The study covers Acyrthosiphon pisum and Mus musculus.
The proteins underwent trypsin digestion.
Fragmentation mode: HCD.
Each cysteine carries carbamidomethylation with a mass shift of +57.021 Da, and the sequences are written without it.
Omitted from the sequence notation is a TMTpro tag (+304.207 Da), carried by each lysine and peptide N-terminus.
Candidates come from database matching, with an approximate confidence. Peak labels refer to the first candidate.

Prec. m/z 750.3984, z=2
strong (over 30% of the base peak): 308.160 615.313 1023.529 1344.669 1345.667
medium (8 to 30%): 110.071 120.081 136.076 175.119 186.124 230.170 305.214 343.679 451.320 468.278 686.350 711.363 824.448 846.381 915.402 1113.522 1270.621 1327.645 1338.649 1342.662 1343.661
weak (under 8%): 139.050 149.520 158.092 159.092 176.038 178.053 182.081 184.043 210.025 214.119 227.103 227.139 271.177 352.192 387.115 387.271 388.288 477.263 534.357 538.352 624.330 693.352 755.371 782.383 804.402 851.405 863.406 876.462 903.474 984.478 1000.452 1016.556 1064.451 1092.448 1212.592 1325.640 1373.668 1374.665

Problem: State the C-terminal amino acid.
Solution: It is arginine (R).

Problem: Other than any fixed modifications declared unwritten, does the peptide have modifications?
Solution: No, none.

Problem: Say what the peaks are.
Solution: y1 = 175.12, y3 = 387.27, y7 = 876.46, y8 = 1023.53, b2 = 477.26, b3 = 624.33, b4 = 711.36, b5 = 824.45, b6 = 984.48, b7 = 1113.52, b8 = 1212.59, y1-17 = 158.09, y2-17 = 271.18, b4-18 = 693.35, imm. F = 120.08, tag ion = 305.21

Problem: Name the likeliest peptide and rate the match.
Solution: GDFSLCEVLR
Reliability: 99%

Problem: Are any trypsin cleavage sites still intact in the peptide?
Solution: Missed cleavages: none.

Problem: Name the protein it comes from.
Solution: Threonine synthase-like 2 (Thnsl2, Q80W22, Mus musculus), residues 298 to 307.

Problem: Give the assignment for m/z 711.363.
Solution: m/z: 711.363 | Ion: b4 | Description: the first 4 residues (GDFS), charge 1+